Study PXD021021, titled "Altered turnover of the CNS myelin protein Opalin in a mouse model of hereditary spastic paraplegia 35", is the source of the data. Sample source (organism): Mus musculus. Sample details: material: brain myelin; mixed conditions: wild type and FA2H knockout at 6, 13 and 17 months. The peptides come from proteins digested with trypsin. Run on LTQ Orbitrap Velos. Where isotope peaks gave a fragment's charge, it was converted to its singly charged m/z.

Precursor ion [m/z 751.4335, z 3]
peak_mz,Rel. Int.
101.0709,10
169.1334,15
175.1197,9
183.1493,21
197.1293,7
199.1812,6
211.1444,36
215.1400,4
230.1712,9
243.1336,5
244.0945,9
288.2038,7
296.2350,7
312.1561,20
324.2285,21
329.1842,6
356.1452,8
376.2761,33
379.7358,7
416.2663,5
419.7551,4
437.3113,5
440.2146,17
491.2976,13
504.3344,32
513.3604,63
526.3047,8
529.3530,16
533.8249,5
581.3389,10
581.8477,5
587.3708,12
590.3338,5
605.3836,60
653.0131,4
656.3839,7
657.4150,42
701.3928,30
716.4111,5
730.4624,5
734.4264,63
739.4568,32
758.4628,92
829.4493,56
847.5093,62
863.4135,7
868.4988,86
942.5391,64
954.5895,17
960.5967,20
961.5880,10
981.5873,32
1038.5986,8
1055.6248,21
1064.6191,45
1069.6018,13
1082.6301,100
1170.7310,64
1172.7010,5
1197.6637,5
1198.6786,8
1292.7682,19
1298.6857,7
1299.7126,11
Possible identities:
* (tmt)-ISVQTPVDQLLQDGLQLR 0.99
Molecular formula: C96[13C]4H171N26[15N]O31; Bonds covered: 12 of 17; Precursor neutral mass: 2251.279 Da; Order taken from the database: I1-V3, P6-V7, D13-L15
Identified fragments: 175.12 = y1, 288.20 = y2, 416.27 = y3, 701.39 = y6, 829.45 = y7, 942.54 = y8, 1055.62 = y9, 1298.69 = y11, 529.35 = b3, 657.42 = b4, 758.46 = b5, 954.59 = b7, 1069.60 = b8, 1197.66 = b9, 1038.60 = y9-NH3, 312.16 = int(PVD), 329.18 = int(VQT), 440.21 = int(PVDQ), 101.07 = Q immonium, 230.17 = whole tag